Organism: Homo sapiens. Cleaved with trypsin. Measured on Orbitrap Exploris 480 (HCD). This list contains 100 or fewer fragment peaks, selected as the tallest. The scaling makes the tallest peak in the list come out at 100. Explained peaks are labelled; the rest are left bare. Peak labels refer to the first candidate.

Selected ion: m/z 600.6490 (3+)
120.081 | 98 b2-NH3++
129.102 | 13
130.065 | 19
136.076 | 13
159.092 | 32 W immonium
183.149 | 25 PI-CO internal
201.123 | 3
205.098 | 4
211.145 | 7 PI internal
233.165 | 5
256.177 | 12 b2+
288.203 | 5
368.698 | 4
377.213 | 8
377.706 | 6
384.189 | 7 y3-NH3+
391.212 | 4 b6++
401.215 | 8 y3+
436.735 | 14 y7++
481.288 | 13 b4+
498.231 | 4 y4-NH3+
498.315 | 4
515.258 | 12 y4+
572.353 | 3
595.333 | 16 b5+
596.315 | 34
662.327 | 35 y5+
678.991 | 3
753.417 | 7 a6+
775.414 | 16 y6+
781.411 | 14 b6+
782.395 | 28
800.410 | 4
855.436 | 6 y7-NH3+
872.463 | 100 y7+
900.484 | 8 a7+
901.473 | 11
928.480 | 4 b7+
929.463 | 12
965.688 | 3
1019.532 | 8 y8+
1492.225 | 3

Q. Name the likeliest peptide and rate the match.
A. RVPQNWFPIFNPER (99%)

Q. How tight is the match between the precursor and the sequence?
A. The error is -0.9 ppm, given a calculated m/z of 600.6495.

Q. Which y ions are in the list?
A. y3, y4, y5, y6, y7 and y8.

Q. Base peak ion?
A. The signal at m/z 872.463 corresponds to y7+, namely the last 7 residues (PIFNPER), charge 1+.

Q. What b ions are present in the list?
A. b2, b4, b5, b6 and b7.